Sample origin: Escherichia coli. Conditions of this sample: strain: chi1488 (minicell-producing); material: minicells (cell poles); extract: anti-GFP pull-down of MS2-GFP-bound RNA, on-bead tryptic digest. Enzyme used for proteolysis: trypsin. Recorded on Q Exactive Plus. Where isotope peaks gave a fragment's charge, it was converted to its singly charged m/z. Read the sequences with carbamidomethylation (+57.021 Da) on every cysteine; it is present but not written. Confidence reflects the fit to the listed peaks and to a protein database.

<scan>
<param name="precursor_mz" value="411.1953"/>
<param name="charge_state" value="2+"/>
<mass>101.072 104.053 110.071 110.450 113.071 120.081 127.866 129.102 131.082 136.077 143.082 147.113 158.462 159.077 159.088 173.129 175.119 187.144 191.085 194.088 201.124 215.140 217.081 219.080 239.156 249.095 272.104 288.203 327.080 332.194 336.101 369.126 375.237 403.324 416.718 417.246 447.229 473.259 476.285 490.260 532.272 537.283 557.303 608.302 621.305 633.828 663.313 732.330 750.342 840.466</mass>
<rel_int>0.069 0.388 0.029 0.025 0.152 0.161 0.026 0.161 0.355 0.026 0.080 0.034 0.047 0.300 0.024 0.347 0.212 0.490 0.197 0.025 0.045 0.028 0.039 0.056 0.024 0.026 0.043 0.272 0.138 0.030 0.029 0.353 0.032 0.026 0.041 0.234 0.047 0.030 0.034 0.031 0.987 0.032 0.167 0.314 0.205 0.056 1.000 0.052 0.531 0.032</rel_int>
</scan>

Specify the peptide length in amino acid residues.
A total of 7 residues.

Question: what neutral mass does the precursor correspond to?
From (m/z − 1.00728) × 2 we get 820.376 Da.

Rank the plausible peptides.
{"ASMDELR": "99%"}

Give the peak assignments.
104.05 -> immonium M; 131.08 -> a2+; 159.08 -> b2+; 175.12 -> y1+; 191.09 -> int SM-CO; 219.08 -> int SM; 272.10 -> b3-H2O+; 288.20 -> y2+; 417.25 -> y3+; 532.27 -> y4+; 663.31 -> y5+; 732.33 -> y6-H2O+; 750.34 -> y6+